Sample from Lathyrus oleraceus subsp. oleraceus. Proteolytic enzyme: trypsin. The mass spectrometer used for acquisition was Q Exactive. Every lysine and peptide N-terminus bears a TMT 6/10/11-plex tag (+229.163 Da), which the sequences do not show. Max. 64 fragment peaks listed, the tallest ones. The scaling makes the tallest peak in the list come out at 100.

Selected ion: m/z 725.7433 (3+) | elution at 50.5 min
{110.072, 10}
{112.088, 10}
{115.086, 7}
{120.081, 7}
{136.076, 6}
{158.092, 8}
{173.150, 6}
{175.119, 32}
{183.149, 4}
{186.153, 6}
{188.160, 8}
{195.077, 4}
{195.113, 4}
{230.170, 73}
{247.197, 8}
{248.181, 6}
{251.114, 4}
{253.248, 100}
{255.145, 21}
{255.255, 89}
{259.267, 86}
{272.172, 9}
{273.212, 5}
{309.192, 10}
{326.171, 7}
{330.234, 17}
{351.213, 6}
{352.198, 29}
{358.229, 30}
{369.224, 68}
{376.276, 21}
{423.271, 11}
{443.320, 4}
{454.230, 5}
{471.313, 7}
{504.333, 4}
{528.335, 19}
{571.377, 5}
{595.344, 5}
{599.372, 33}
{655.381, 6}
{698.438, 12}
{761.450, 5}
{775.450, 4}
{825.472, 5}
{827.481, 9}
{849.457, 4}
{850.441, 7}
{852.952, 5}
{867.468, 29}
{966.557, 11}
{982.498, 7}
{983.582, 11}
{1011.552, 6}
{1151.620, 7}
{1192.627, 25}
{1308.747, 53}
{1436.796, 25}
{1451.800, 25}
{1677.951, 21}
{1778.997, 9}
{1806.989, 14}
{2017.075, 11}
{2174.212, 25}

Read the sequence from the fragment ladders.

Precursor (3+) at m/z 725.7433: neutral mass 2174.208 Da.

The y ladder begins at 19.018 (water plus a proton) and is read from the C-terminus:
y1 175.119: +156.101 = R
y2 272.172: +97.053 = P
y3 369.224: +97.052 = P
y? 867.468: +498.244 = a gap that this step does not resolve
y? 982.498: +115.030 = D
y? 1192.627: +210.129 = maybe L/I + P; order not shown
The whole peptide (MH+) lies 982.59 above the last y ion, matching a gap that this step does not resolve

b ions, from the N-terminus, starting at a proton (1.007):
b1 358.229: +357.222 = Q with the terminal +229.16
b2 471.313: +113.084 = L/I
b3 528.335: +57.022 = G
b4 599.372: +71.037 = A
b5 698.438: +99.066 = V
b6 827.481: +129.043 = E
b7 983.582: +156.101 = R
b? 1308.747: +325.165 = a gap that this step does not resolve
b? 1436.796: +128.049 = Q
b? 1677.951: +241.155 = maybe L/I + Q; order not shown
b? 1806.989: +129.038 = E
From: last b ion; to: whole peptide (MH+ - H2O); difference: 350.22 = a gap that this step does not resolve

These steps get as far as QLGAVER(210.129 Da)DQ(241.155 Da)EPPR, leaving the gaps open. L = Leu or Ile.

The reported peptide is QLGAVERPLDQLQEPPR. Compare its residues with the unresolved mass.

Gap 210.129 -> PL (210.137)
Gap 241.155 -> LQ (241.143)
Whole peptide: calculated 2174.201 Da, measured 2174.208.

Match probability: 99%
Matched peaks: Imm-R-NH3 at 112.09, y1-NH3 at 158.09, y1 at 175.12, int(PP) at 195.11, whole tag at 230.17, y2-NH3 at 255.15, y2 at 272.17, int(PLD) at 326.17, a1 at 330.23, y3-H2O at 351.21, y3-NH3 at 352.20, b1 at 358.23, y3 at 369.22, a2 at 443.32, int(PLDQ) at 454.23, b2 at 471.31, b3 at 528.34, a4 at 571.38, b4 at 599.37, b5 at 698.44, b12++ at 775.45, b6 at 827.48, y7-H2O at 849.46, y7-NH3 at 850.44, y15++ at 852.95, y7 at 867.47, b7-NH3 at 966.56, y8 at 982.50, b7 at 983.58, y10 at 1192.63, b10 at 1308.75, b11 at 1436.80, b13 at 1677.95, a14 at 1779.00, b14 at 1806.99